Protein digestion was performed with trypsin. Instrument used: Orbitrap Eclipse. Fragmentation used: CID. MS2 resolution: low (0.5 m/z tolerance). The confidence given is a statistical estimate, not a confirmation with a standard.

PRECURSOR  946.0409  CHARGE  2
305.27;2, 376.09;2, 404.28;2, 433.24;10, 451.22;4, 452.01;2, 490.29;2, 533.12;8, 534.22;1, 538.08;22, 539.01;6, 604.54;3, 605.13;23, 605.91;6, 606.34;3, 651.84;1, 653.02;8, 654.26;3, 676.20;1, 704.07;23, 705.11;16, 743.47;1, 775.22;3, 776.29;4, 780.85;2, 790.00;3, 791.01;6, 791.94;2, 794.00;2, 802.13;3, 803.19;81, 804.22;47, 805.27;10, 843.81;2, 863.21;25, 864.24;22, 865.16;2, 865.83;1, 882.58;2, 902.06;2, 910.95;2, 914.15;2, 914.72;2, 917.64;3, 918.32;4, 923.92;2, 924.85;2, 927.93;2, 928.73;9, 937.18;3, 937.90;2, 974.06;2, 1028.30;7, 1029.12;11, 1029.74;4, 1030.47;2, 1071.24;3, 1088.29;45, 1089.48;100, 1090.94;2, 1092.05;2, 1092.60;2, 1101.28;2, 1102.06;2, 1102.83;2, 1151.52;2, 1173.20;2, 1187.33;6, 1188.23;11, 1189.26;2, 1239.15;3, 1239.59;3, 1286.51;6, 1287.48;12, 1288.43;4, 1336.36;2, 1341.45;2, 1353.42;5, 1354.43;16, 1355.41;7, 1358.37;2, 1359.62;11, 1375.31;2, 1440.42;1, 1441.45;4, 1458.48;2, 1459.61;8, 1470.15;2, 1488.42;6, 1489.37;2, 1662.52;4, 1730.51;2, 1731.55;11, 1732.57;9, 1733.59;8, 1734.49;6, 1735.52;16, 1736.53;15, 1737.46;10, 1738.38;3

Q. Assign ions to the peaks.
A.
451.22,y1 +K(+304.21)
538.08,y2 +S
653.02,y3 +D
863.21,y5 +PL
1088.29,y7 +PQ
1187.33,y8 +V
1286.51,y9 +V
605.13,b3 +(+304.21)-QGD
704.07,b4 +V
803.19,b5 +V
1028.30,b7 +PQ
1353.42,b10 +PLD
1071.24,y7-NH3
1441.45,y11-NH3
775.22,a5
433.24,b1 or y1-H2O
539.01,y2 M+1
804.22,b5 M+1

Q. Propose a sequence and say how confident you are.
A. {"(+304.21)-QGDVVPQPLDSK(+304.21)": "99%"}

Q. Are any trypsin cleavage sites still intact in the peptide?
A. The peptide contains none.

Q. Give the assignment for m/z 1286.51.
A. That peak, m/z 1286.51, is y9: the last 9 residues (VVPQPLDSK), charge 1+.

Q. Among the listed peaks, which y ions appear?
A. y1, y2, y3, y5, y7, y8 and y9.